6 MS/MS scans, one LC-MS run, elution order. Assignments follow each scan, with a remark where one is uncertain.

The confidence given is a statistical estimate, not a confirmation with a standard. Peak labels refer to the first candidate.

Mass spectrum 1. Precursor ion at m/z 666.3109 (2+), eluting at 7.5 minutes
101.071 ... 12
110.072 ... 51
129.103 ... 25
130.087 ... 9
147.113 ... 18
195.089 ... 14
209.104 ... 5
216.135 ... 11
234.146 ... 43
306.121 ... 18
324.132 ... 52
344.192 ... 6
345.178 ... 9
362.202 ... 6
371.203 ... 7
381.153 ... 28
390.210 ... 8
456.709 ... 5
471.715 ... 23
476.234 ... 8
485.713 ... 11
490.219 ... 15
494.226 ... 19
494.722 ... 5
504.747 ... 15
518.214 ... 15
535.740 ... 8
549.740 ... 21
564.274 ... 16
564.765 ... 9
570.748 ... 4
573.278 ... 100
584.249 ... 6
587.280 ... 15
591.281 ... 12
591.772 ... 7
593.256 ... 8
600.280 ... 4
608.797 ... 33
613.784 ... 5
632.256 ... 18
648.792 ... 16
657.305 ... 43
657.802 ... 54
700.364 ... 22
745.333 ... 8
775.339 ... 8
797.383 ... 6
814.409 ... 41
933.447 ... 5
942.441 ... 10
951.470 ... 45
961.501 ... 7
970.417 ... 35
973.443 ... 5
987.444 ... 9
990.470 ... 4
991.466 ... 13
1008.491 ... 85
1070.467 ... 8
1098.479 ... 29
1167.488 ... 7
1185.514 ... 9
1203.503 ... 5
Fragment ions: -
Sequence: unassigned

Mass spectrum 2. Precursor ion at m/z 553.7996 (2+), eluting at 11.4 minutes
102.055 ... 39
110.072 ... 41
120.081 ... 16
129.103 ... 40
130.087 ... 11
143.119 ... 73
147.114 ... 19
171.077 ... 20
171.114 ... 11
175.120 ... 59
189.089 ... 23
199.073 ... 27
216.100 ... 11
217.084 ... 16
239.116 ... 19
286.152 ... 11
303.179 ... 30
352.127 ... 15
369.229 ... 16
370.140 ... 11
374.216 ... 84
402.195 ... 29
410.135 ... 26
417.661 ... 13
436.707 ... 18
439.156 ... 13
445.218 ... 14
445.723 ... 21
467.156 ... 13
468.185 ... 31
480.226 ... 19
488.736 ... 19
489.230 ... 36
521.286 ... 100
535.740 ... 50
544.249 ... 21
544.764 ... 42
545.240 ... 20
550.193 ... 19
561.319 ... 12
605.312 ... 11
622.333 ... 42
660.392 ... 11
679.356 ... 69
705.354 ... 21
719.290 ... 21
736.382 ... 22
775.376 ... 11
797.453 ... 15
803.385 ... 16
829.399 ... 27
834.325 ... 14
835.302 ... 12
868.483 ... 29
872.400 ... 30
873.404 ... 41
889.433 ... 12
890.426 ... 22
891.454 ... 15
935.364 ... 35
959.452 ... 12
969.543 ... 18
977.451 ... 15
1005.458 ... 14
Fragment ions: y(1)+ 175.120, immonium H 110.072, y(8)+ 868.483, b(2)+ 239.116, y(9)+ 969.543, y(7)+ 797.453, y(5)+ 561.319, y(6)+ 660.392
Sequence: HTAHVLAMAR
Reliability: very likely, 90%

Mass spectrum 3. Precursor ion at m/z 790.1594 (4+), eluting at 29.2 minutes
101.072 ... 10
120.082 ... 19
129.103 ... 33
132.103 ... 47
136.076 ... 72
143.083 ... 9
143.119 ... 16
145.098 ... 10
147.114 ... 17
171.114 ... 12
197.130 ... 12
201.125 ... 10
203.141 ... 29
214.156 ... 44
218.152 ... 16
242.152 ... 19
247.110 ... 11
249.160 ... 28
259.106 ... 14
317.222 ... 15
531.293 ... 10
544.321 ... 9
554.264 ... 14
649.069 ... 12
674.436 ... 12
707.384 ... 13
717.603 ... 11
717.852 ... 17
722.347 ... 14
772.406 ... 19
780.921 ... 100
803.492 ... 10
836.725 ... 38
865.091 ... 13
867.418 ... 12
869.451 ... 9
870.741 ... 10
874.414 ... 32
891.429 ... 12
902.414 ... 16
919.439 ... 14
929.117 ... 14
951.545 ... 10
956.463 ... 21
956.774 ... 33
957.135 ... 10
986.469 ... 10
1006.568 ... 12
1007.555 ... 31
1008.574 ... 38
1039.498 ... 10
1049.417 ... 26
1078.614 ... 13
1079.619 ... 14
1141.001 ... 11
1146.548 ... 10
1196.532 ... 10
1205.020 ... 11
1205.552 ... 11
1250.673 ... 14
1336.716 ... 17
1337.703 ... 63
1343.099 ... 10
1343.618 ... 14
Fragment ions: -
Sequence: no confident match

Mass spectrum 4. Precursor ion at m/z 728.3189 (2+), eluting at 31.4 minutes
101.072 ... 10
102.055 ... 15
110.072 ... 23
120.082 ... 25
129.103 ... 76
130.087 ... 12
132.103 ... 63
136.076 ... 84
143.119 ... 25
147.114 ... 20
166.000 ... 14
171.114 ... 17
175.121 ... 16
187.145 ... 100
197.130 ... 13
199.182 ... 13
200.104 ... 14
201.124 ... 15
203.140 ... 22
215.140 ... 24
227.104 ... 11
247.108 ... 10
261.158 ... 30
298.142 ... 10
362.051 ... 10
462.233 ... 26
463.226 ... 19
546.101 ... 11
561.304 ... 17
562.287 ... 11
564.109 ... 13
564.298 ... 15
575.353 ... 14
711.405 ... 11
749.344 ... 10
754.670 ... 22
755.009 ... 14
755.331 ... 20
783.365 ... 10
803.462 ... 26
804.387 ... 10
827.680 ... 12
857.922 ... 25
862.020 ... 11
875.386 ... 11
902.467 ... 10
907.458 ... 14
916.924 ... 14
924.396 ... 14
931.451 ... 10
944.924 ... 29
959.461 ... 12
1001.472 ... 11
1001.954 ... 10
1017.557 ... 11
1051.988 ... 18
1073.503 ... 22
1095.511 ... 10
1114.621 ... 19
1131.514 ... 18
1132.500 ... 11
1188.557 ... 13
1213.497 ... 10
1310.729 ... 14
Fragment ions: -
Sequence: none found

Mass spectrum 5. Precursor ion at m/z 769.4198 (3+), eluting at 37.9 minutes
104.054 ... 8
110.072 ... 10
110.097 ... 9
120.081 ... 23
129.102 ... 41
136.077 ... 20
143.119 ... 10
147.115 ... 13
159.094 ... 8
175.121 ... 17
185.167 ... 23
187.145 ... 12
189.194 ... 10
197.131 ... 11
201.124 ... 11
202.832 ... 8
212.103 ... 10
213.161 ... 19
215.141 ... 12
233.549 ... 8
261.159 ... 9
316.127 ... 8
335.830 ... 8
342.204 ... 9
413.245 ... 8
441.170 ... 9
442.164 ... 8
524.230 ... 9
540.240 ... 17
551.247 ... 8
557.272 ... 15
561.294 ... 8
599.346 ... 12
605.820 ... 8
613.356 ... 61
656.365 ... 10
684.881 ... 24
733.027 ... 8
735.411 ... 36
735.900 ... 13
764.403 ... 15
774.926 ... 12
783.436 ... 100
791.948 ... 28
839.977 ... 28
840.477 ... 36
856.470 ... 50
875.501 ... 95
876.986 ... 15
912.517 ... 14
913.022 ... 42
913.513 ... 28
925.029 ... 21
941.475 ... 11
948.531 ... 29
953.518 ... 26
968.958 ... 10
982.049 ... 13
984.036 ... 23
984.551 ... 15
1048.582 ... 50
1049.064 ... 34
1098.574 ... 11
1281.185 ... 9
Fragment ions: y(14)++ 783.436, y(16)++ 875.501, y(5)+ 613.356, y(15)++ isotope 840.477, y(15)++ 839.977, immonium F 120.081, y(17)++ 925.029, b(6)-NH3+ 540.240, y(1)+ 175.121, b(6)+ 557.272, y(8)+ 912.517, y(18)++ 982.049, y(14)-NH3++ 774.926, b(3)-H2O+ 212.103, b(5)-NH3+ 441.170, internal-SNN 316.127
Sequence: AASNNVALPPFVVNLADPNARR
Reliability: very likely, 90%

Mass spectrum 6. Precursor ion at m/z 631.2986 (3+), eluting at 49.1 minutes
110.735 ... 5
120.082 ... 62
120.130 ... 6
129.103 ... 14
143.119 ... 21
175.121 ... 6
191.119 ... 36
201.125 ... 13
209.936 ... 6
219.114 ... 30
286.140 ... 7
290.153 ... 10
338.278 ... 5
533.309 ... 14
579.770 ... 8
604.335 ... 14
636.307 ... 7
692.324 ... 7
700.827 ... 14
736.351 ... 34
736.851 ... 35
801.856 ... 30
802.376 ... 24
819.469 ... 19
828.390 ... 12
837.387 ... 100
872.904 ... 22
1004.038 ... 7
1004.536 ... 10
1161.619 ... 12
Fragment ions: -
Sequence: unassigned

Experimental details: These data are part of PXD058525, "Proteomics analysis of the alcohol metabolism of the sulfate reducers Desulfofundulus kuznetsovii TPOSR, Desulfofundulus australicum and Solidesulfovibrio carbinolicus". Recorded for this sample: material: cells; genotype: wild type; treatment: electron donor: methanol; dose: 20 mM; medium: sulfate basal medium with cobalt and vitamin B12; time: mid-exponential phase. Digestion of the proteins employed trypsin. Instrument: Orbitrap Exploris 480; fragmentation: HCD.